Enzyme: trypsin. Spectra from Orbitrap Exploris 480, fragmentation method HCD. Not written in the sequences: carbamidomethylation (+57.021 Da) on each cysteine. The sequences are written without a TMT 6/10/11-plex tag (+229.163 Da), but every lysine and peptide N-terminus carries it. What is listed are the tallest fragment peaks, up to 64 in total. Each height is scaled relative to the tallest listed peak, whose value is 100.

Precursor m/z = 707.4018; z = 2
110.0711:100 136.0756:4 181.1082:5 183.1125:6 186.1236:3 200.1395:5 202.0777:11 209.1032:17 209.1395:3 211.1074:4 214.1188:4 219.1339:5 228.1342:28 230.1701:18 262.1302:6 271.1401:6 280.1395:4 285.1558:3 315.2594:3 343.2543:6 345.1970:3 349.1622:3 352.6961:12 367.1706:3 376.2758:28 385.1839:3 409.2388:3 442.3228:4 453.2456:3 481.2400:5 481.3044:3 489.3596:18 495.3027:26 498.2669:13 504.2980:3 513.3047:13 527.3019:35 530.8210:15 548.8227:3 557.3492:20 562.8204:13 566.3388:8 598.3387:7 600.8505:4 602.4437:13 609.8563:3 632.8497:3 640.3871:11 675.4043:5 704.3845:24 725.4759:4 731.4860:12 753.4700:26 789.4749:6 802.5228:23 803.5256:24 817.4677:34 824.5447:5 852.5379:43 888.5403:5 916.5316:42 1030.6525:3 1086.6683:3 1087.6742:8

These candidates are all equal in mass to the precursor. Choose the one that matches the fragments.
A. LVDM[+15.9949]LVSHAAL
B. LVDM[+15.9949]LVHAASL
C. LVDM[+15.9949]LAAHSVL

LVDM[+15.9949]LVHAASL, choice B.

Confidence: 99%
Annotated peaks: imm. H 110.07, y2 219.13, cleaved tag 230.17, internal HAA 280.14, a1 315.26, b1 343.25, internal HAAS 367.17, b2 442.32, y5 498.27, b7^2 527.30, b3 557.35, b8^2 562.82, b9^2 598.34, b10-H2O^2 632.85, b4-CH4SO 640.39, precursor-CH4SO^2 675.40, b4 704.38, b5-CH4SO 753.47, a5 789.47, b5 817.47, b6-CH4SO 852.54, a6 888.54, b6 916.53